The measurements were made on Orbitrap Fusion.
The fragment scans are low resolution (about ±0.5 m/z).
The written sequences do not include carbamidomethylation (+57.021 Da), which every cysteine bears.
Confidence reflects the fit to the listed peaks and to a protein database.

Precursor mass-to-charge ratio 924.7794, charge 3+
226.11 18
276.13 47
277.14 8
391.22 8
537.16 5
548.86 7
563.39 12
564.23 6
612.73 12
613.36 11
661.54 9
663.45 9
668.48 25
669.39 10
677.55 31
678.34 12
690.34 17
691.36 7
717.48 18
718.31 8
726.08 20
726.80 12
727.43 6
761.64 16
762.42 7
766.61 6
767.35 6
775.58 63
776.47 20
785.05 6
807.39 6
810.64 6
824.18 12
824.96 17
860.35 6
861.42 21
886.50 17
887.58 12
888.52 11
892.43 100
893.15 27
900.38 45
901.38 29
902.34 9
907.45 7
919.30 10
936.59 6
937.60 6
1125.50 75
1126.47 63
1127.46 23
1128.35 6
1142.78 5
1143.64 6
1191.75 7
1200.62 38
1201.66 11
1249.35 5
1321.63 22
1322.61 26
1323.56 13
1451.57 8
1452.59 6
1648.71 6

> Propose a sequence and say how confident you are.
RRVS[Phospho]EVEEEKEPVPQPLPSDDTR, 0.99

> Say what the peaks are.
y2 276.13, y3 391.22, b9-H3PO4++ 548.86, y10++ 563.39, y11++ or b10-H3PO4++ 612.73, y12++ 661.54, b11-H3PO4++ 677.55, y6 690.34, y6 M+1 691.36, b11-H2O++ or y13-NH3++ 717.48, b11++ 726.80, b18+++ 727.43, b13-H3PO4++ 775.58, b6 807.39, b14-H3PO4++ or b13++ 824.18, precursor-H3PO4+++ 892.43, y8 900.38, y8 M+1 901.38, b16-H3PO4++ 936.59, y10 1125.50, y10 M+1 1126.47, b20-H3PO4++ 1142.78, b20++ 1191.75, b21++ 1249.35, y12 1321.63, b10 1322.61, b10 M+1 1323.56, b11 1451.57, b11 M+1 1452.59

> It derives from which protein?
U4/U6.U5 tri-snRNP-associated protein 1 (SART1, O43290), residues 445 to 467.